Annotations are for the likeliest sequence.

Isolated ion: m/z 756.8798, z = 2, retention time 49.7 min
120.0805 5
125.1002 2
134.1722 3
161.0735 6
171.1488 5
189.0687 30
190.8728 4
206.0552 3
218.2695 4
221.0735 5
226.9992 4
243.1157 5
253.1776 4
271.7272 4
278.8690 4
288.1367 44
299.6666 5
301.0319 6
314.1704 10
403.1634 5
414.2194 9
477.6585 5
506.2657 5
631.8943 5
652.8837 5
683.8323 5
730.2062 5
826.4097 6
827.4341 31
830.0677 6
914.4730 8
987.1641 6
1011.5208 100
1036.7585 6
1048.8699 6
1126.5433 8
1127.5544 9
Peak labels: 827.4341 = y8; 414.2194 = y8++; 914.4730 = y9 +S; 1011.5208 = y10 +P; 506.2657 = y10++; 1126.5433 = y11 +D; 189.0687 = b2 +GM; 288.1367 = b3 +V; 161.0735 = a2; 314.1704 = internal VVD; 1127.5544 = y11 13C
Suggested sequence: GMVVDPSPGAANLER, probability 90%
Modifications: none | Intensity explained: 68% | Bond coverage: 6 of 14 | Species: Candidatus Thiodictyon | Residues the ladder does not order: G1-M2, P8-R15

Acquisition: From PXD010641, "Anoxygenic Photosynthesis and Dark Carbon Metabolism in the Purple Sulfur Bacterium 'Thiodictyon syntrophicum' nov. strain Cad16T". Material from Candidatus Thiodictyon syntrophicum str. Cad16 was analysed. Purple sulfur bacterium str. Cad16T cultures were incubated in dialysis bags in the Lake Cadagno chemocline for three months. Samples were taken during day (light) and night (dark) to compare the proteome by label-free quantitative proteomics. Experimental condition: strain: Cad16T; genome: GCA_002813775.1; material: cells from in situ dialysis bag culture; medium: autotrophic Pfennig's medium II; setting: Lake Cadagno chemocline, in situ. The digestion used trypsin. Setup: Q Exactive, HCD.